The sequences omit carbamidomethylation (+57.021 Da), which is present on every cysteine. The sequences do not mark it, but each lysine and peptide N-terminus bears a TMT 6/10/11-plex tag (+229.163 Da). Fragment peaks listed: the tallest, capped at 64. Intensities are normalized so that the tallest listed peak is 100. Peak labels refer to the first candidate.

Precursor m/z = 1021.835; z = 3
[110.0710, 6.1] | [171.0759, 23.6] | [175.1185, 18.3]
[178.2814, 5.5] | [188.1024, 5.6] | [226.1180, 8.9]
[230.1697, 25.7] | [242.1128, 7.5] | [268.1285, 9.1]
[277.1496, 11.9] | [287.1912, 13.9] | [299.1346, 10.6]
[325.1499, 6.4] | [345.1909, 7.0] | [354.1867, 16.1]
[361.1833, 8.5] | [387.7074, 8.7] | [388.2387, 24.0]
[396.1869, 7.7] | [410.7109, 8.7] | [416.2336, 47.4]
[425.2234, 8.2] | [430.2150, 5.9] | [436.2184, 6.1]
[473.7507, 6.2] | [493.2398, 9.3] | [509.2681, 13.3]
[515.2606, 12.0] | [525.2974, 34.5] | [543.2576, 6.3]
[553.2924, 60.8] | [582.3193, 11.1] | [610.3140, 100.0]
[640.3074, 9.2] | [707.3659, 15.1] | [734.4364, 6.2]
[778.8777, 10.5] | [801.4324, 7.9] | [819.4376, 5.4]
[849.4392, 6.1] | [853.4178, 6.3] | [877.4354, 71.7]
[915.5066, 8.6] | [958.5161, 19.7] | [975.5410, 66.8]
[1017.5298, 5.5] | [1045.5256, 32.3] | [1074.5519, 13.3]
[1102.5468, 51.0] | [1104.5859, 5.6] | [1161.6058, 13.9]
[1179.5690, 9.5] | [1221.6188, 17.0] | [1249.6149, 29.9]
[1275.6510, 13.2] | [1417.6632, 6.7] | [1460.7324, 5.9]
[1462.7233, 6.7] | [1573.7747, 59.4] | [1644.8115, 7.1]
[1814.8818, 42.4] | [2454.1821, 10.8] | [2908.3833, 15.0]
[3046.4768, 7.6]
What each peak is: none
Peptide: no reliable match
Neutral mass: 3062.483 Da

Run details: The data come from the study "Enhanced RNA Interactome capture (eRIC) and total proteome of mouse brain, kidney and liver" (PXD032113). Origin (species): Mus musculus. Protease: trypsin. Recorded on Orbitrap Fusion Lumos.